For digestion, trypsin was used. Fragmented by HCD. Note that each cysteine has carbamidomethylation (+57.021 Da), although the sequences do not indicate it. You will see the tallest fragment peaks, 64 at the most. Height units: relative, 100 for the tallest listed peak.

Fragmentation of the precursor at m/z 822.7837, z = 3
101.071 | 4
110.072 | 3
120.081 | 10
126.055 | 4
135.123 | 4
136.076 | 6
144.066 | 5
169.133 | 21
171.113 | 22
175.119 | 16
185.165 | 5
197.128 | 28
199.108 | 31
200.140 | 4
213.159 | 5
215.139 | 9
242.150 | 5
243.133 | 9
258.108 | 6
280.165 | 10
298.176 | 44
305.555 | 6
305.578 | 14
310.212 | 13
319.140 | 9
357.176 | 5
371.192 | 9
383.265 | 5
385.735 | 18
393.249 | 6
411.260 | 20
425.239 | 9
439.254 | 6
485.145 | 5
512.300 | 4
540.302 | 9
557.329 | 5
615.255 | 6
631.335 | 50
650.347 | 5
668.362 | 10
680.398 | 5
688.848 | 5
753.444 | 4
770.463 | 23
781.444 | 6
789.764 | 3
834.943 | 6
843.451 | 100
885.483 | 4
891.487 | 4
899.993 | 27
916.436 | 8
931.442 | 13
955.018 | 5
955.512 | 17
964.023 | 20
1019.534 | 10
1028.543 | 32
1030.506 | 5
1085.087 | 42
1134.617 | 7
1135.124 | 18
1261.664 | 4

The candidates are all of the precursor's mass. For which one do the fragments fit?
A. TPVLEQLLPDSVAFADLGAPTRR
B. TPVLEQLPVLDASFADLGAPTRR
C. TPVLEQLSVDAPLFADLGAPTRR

B fits best. Matched b and y ions stand at 16 for A, 19 for B and 16 for C.

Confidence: 0.99
Identified fragments:
- 101.071: immonium Q
- 120.081: immonium F
- 169.133: internal PV-CO
- 171.113: a2
- 175.119: y1
- 185.165: internal VL-CO
- 197.128: internal PV
- 199.108: b2
- 213.159: internal VL
- 215.139: internal LE-CO
- 242.150: internal QL
- 243.133: internal LE
- 258.108: internal EQ
- 280.165: b3-H2O
- 298.176: b3
- 310.212: internal PVL
- 357.176: internal ADLG
- 371.192: internal LEQ
- 383.265: a4
- 385.735: y7 2+
- 393.249: b4-H2O
- 411.260: b4
- 425.239: internal PVLD
- 439.254: internal PVLE
- 512.300: a5
- 540.302: b5
- 631.335: y12 2+
- 650.347: b6-H2O
- 668.362: b6
- 680.398: internal PVLEQL
- 688.848: y13 2+
- 753.444: a7
- 770.463: y7
- 781.444: b7
- 834.943: y16-NH3 2+
- 843.451: y16 2+
- 885.483: y8
- 891.487: y17-NH3 2+
- 899.993: y17 2+
- 955.018: y18-H2O 2+
- 955.512: y18-NH3 2+
- 964.023: y18 2+
- 1019.534: y19-H2O 2+
- 1028.543: y19 2+
- 1085.087: y20 2+
- 1134.617: y21 2+
- 1135.124: y21 2+ isotope
- 1261.664: y12